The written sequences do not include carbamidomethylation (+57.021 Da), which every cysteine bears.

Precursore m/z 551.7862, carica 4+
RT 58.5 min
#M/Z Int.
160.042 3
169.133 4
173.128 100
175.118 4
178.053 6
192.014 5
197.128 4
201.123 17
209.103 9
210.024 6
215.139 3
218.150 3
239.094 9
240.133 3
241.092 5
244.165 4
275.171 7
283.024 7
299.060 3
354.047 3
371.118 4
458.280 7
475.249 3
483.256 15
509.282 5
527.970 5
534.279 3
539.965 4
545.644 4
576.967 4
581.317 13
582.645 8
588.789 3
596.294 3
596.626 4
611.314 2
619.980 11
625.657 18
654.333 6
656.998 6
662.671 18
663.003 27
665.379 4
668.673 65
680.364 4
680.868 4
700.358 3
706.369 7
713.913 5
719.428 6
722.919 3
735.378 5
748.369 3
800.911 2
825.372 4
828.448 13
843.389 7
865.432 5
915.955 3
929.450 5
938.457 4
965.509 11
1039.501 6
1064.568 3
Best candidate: SLEEERTPTPVHYRPHGAK 99%
Modified residues: none
Calculated mass: 2203.1134 Da
Mass error: +1.0 ppm
Cleavages seen: 13 of 18
From protein: Large ribosomal subunit protein bL28m (MRPL28, Q13084)
Residues: 31-49
Taxon: Homo sapiens
Precursor neutral mass: 2203.116 Da
Peak identities: y2 218.15 | y3 275.17 | y5 509.28 | y6 665.38 | y7 828.45 | y8 965.51 | y8++ 483.26 | y9 1064.57 | y10++ 581.32 | y12++ 680.36 | y15+++ 582.65 | y16+++ 625.66 | y17+++ 668.67 | y18+++ 706.37 | b2 201.12 | b17+++ 663.00 | b11-H2O++ 611.31 | a2 173.13 | p+++ 735.38 | int(PV-CO) 169.13 | int(PV) 197.13 | y12++ M+1 680.87

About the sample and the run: The study's record names Homo sapiens and Mus musculus. Peptides were generated by digestion with trypsin. What were the spectra measured on? Q Exactive.